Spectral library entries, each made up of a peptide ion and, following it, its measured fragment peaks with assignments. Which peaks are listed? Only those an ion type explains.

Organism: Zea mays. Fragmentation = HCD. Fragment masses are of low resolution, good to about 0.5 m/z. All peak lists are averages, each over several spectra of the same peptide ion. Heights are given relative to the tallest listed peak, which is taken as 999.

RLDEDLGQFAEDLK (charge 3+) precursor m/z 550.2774
135.98 [101] = b2 2+
147.16 [138] = y1
260.22 [232] = y2
288.19 [58] = y5 2+
375.29 [111] = y3
385.32 [115] = b3
504.37 [96] = y4
514.30 [97] = b4
557.45 [98] = y5-H2O
575.42 [314] = y5
576.47 [73] = y5 M+1
629.37 [999] = b5
630.44 [188] = b5 M+1
714.49 [47] = a6
722.46 [331] = y6
723.44 [86] = y6 M+1
742.44 [298] = b6
743.48 [57] = b6 M+1
799.55 [211] = b7
800.64 [47] = b7 M+1
833.50 [75] = y7-NH3
907.50 [108] = y8
927.54 [179] = b8
928.53 [70] = b8 M+1
Confidence in the match: 0.99

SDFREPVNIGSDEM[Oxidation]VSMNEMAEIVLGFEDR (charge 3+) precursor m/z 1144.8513
175.13 [395] = y1 or a2
290.15 [196] = y2
419.26 [209] = y3
506.33 [177] = b4
566.33 [175] = y4
607.37 [143] = a5
623.34 [999] = y5
624.36 [486] = y5 M+1
635.34 [269] = b5
636.37 [118] = b5 M+1
736.48 [708] = y6
737.44 [346] = y6 M+1
797.56 [140] = b14 2+
803.54 [117] = a7
831.51 [367] = b7
832.54 [225] = b7 M+1
835.54 [793] = y7
836.58 [467] = y7 M+1
945.49 [320] = b8
946.60 [192] = b8 M+1
948.65 [458] = y8
949.60 [351] = y8 M+1
1030.62 [208] = a9
1058.63 [338] = b9 or y18 2+
1059.61 [339] = y9-H2O
1077.70 [536] = y9 or b19 2+
1115.72 [191] = b10
1116.70 [168] = b10 M+1
1148.66 [563] = y10
1149.64 [477] = y10 M+1
1202.73 [116] = b11
1279.73 [360] = y11
1280.73 [340] = y11 M+1
1317.66 [167] = b12
1318.76 [164] = b12 M+1
1390.82 [107] = y25-H2O 2+ or y12-H2O
1408.86 [107] = y12
1446.79 [105] = b13
1522.86 [235] = y13
1523.80 [248] = y13 M+1
1740.77 [166] = y15
1741.78 [159] = y15 M+1
Confidence in the match: 0.90
Alternative assignments: SDFREPVNIGSDEMVSM[Oxidation]NEMAEIVLGFEDR (0.05)

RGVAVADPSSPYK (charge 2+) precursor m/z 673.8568
130.12 [42] = y1-NH3
147.18 [107] = y1
310.23 [79] = y2
384.35 [25] = b4
389.26 [28] = y3-H2O
407.31 [248] = y3
408.30 [45] = y3 M+1
476.32 [30] = y4-H2O
483.39 [36] = b5
494.39 [77] = y4
495.39 [23] = y4 M+1
554.43 [43] = b6
581.42 [31] = y5
651.50 [20] = b7-H2O
652.44 [94] = b7-NH3
653.47 [23] = b7-NH3 M+1
660.43 [34] = y6-H2O
669.50 [999] = b7
670.48 [253] = b7 M+1
678.46 [534] = y6
679.45 [121] = y6 M+1
835.53 [33] = b9-H2O
853.55 [51] = b9
912.59 [72] = a10
922.54 [117] = b10-H2O
940.58 [210] = b10
941.52 [66] = b10 M+1
1200.70 [65] = b12
1201.70 [22] = b12 M+1
Confidence in the match: 0.99

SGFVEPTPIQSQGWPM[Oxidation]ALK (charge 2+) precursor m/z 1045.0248
129.28 [189] = y1-H2O
147.17 [129] = y1
274.19 [144] = b3-H2O
292.19 [999] = b3
331.24 [163] = y3
363.23 [246] = a4
391.24 [299] = b4
492.33 [253] = a5
520.33 [327] = b5
575.44 [960] = y5
576.43 [286] = y5 M+1
686.68 [497] = y12 2+
718.40 [115] = b7
761.55 [126] = y6
785.49 [118] = y14 2+
818.53 [256] = y7
992.73 [116] = y18-H2O 2+
1033.60 [341] = y9
1034.61 [198] = y9 M+1
1144.63 [113] = y10-NH3
1161.61 [254] = y10
1162.66 [116] = y10 M+1
1371.84 [450] = y12
1372.80 [315] = y12 M+1
1569.89 [532] = y14
1570.89 [407] = y14 M+1
Confidence in the match: 0.99